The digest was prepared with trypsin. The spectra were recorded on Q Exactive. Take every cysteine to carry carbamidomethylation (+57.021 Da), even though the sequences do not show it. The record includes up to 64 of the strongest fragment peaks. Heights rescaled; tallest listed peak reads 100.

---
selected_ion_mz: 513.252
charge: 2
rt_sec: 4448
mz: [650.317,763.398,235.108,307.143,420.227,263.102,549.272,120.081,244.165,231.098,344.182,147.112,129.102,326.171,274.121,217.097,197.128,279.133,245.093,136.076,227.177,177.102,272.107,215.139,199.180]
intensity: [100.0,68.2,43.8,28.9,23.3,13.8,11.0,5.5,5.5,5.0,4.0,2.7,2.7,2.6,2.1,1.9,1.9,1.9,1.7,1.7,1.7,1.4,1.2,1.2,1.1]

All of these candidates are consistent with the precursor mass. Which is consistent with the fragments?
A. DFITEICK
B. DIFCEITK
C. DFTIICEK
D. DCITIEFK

Option A. b and y ions with a match: 7 for A, 2 for B, 4 for C and 1 for D.

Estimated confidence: confident, 99%
Peak annotations:
m/z 650.32: y5
m/z 763.40: y6
m/z 235.11: a2
m/z 307.14: y2
m/z 420.23: y3
m/z 263.10: b2
m/z 549.27: y4
m/z 120.08: F immonium
m/z 231.10: int. TE
m/z 344.18: int. ITE
m/z 147.11: y1
m/z 129.10: y1-H2O
m/z 326.17: int. ITE-H2O
m/z 274.12: int. IC
m/z 197.13: int. IT-H2O
m/z 245.09: b2-H2O
m/z 215.14: int. IT